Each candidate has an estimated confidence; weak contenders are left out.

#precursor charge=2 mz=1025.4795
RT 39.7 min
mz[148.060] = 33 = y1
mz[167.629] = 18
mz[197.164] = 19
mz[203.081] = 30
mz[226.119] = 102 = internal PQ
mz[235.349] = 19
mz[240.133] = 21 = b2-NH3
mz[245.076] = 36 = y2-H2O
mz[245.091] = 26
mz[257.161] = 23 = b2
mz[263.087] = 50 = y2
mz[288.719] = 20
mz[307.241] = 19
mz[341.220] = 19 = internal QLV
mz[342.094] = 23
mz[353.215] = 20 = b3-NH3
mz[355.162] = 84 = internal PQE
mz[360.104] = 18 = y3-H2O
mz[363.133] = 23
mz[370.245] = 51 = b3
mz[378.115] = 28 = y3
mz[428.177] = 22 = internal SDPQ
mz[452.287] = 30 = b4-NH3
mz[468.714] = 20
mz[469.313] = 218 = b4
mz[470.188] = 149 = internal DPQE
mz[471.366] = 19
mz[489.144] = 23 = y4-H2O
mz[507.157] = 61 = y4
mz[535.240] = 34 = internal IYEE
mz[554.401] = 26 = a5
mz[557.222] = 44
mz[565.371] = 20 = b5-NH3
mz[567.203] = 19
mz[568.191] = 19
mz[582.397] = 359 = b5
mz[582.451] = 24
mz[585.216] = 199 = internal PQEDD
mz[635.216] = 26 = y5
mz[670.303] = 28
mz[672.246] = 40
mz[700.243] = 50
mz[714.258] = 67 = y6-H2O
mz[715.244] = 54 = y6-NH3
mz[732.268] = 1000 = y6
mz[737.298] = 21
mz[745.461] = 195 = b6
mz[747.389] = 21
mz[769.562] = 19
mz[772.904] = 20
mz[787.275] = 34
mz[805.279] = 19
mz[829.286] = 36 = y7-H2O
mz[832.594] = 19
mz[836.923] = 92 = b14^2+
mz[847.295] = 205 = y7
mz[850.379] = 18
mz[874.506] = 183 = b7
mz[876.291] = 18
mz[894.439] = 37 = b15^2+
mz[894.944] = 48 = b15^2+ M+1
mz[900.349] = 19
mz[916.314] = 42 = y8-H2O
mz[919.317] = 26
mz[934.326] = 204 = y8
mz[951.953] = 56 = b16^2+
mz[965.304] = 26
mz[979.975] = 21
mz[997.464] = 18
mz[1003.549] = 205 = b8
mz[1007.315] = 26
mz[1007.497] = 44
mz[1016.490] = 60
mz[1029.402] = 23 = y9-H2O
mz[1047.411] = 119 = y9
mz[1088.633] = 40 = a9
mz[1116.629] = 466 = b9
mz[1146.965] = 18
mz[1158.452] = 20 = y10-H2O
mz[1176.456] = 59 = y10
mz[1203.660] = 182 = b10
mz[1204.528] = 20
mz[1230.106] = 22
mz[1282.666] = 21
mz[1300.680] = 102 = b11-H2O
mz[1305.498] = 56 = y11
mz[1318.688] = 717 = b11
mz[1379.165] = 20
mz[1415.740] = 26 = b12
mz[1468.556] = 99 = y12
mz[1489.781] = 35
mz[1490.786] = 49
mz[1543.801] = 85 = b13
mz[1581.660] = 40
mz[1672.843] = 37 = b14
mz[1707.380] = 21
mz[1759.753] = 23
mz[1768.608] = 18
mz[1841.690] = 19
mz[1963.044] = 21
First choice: KQLVIYEEISDPQEDDE (99%)
Modifications: none; Observed mass: 2048.944 Da

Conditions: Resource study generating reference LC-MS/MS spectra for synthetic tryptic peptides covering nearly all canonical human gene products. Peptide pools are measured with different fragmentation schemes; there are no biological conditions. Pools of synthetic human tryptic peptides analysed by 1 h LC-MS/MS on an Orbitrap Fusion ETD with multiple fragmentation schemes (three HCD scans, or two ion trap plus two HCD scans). Conditions of this sample: run type: standard. The peptide ions were fragmented by HCD. These are synthetic peptides, not a digest.